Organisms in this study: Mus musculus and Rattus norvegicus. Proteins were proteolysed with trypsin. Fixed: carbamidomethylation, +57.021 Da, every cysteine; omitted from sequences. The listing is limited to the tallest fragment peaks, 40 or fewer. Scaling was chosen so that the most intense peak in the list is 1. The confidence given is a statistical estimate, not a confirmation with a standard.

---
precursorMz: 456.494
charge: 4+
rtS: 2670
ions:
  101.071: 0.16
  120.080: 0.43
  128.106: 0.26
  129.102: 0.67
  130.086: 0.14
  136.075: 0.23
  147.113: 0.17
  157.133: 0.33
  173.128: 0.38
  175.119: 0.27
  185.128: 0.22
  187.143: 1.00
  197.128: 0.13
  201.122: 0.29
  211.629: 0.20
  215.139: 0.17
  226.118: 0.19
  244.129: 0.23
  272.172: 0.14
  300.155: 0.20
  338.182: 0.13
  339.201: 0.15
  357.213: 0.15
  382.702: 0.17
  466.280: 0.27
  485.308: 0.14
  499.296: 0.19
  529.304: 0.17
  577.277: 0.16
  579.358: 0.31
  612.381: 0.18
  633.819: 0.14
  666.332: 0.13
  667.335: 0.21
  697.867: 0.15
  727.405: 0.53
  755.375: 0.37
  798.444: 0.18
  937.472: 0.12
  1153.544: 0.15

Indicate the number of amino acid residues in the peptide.
Length: 15 residues.

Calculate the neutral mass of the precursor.
1821.947 Da, from (m/z − 1.00728) × 4.

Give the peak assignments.
129.102 = y1-H2O; 130.086 = y1-NH3; 136.075 = imm Y; 147.113 = y1; 173.128 = a2; 201.122 = b2; 357.213 = IDK internal; 466.280 = y3; 577.277 = y9^2; 579.358 = y4; 633.819 = y10^2; 697.867 = y11^2; 755.375 = y12^2; 937.472 = y7; 1153.544 = y9

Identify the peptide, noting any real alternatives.
VTIDKLSEDNELYRK (confidence 0.99)

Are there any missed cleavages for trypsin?
missed=2; after K5 and R14.

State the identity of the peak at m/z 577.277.
That's y9^2 at m/z 577.277, in other words the last 9 residues (SEDNELYRK), charge 2+.